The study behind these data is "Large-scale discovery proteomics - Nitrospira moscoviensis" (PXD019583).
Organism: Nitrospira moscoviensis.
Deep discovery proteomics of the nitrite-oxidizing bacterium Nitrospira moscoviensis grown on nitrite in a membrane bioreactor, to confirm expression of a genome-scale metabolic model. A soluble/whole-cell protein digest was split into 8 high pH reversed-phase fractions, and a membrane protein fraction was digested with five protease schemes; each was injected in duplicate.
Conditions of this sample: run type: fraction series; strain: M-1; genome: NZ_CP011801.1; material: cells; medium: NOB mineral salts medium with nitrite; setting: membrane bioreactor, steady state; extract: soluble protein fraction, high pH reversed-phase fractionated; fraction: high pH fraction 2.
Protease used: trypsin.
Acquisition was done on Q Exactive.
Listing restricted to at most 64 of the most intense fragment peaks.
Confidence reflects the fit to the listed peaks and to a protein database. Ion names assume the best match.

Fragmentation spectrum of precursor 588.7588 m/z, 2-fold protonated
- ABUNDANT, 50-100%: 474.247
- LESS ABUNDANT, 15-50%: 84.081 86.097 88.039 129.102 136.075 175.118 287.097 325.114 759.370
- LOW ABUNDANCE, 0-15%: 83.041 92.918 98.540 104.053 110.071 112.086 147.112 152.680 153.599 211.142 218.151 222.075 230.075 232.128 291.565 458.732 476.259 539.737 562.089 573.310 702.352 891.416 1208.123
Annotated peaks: y1 +R (175.118) | y4 +PAM (474.247) | y6 +ID (702.352) | y7 +G (759.370) | b2 +DN (230.075) | b3 +G (287.097) | a1 (88.039) | imm. L/I (86.097) | imm. M (104.053) | imm. R-NH3 (112.086)
Candidate sequences:
* DNGMGIDPAMR (firm, 99%)
Modified residues: none
Formula: C46H77N15O17S2
Monoisotopic mass: 1175.5063 Da
Error: -2.8 ppm
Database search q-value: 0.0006
Source protein: histidine kinase (NITMOv2_4540, A0A0K2GJ87)
Species: Nitrospira moscoviensis